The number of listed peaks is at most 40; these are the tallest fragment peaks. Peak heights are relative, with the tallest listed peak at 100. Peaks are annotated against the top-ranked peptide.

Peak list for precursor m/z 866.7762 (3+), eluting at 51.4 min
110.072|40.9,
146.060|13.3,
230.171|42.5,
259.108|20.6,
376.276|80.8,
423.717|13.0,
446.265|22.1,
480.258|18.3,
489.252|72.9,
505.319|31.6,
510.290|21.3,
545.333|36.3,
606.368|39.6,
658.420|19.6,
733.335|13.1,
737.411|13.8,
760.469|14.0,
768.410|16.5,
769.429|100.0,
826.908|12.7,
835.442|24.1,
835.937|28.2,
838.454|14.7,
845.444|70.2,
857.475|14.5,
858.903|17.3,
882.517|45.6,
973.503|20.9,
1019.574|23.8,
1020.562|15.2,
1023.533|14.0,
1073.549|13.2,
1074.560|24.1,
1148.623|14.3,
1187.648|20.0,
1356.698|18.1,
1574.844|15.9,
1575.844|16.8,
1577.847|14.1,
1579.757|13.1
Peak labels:
769.429 y4
376.276 y1
489.252 b3
845.444 prec-64(3+)
882.517 y5
230.171 intact tag
110.072 H immonium
606.368 y3
505.319 y2
1019.574 y6
510.290 y6(2+)
858.903 b13(2+)
1148.623 y7
733.335 b5
First choice: (+229.16)-SGDPM(+15.99)ILSC(+57.02)LMEHLYTEK(+229.16)
Match probability: 0.99
PTMs: a TMT 6/10/11-plex tag on the N-terminus, oxidation on M5, carbamidomethylation on C9 and a TMT 6/10/11-plex tag on K18 | Elemental formula: C107[13C]8H186N24[15N]2O35S3 | Monoisotopic mass: 2597.2945 Da | Explained intensity: 57% | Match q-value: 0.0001 | Source protein: Golgi apparatus protein 1 (Glg1, Q62638) | Measured neutral mass: 2597.307 Da | Order taken from the database: S1-D3, P4-M5, I6-M11

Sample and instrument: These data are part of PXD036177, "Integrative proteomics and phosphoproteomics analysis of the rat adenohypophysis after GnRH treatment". Sample: Rattus norvegicus. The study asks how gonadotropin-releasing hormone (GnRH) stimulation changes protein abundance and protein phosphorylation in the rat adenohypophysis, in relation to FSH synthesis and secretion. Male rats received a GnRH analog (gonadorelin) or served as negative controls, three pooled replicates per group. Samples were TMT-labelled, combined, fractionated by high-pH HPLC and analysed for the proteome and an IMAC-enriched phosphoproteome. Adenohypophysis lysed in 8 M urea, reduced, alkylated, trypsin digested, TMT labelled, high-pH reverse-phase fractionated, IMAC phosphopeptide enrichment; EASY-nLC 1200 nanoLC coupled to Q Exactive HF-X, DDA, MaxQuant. Sample details: material: adenohypophysis; multiplexed conditions: negative control and GnRH (gonadorelin) treated. The proteins had been digested by trypsin. The data were collected using HCD fragmentation.